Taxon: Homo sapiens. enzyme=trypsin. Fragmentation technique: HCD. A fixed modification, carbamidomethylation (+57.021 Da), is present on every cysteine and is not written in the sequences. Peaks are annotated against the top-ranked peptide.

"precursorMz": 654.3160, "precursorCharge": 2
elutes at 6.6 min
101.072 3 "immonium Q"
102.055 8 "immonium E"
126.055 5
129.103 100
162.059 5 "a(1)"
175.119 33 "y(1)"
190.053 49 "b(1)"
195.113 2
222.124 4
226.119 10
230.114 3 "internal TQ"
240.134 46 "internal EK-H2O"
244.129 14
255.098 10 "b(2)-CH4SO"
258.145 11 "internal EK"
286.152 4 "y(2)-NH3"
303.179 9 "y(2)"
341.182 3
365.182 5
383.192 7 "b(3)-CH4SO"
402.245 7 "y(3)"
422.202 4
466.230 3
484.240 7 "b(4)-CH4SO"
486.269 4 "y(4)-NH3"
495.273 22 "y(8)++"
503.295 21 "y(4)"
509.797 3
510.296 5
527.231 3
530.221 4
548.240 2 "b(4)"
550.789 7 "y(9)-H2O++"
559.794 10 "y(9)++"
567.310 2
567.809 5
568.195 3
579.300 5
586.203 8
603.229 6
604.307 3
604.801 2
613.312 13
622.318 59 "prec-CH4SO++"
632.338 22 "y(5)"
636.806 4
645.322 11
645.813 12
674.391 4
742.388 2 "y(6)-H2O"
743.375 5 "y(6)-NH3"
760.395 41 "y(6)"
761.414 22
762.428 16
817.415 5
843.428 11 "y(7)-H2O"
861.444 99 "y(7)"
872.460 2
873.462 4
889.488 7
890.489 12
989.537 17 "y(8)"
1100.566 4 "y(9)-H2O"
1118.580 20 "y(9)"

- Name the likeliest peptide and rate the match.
  (ac)-M(ox)EKTQETVQR 0.99

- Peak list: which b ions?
  b1 and b4.